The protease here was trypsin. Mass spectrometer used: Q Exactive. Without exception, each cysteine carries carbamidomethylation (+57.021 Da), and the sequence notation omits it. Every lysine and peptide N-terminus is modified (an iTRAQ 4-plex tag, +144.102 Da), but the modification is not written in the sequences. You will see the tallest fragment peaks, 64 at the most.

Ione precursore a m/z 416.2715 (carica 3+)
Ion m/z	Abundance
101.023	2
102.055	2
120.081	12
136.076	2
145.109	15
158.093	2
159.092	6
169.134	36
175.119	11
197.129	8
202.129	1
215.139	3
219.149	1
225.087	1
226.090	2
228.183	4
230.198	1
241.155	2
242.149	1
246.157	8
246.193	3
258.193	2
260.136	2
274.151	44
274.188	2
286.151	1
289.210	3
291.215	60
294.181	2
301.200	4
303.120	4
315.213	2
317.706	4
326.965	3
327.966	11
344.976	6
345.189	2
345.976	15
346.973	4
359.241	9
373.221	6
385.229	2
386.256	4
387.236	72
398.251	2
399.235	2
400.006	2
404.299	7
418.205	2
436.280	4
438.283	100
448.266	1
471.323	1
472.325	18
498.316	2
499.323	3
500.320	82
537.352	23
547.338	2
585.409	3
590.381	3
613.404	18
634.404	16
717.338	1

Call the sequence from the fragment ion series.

The neutral mass of the precursor (m/z 416.2715, 3+) is 1245.793 Da.

y ions: C-terminus first, starting mass water plus a proton (19.018):
y1 291.215: +272.197 = K(+144.10)
y2 438.283: +147.068 = F
y3 537.352: +99.069 = V
y4 634.404: +97.052 = P
The gap from the last y ion to the whole peptide (MH+) is 612.40, which corresponds to an unread stretch

b series, read from the N-terminus, beginning at a proton (1.007):
b1 274.151: +273.144 = E with the terminal +144.10
b2 387.236: +113.085 = L/I
b3 500.320: +113.084 = L/I
b4 613.404: +113.084 = L/I

The assignment is EILIPVFK, and calculation gives its mass as 1245.794 Da. The steps do not tell L from I, so the letters chosen there are not shown by the ladders.

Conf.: 99%
Identified fragments: 438.283 is y2+ | 500.320 is b3+ | 387.236 is b2+ | 291.215 is y1+ | 274.151 is b1+ | 169.134 is int PV-CO | 537.352 is y3+ | 613.404 is b4+ | 472.325 is a3+ | 634.404 is y4+ | 145.109 is cleaved tag | 120.081 is F immonium | 359.241 is a2+ | 197.129 is int PV | 246.157 is a1+ | 317.706 is y4++ | 585.409 is a4+ | 102.055 is E immonium | 274.188 is y1-NH3+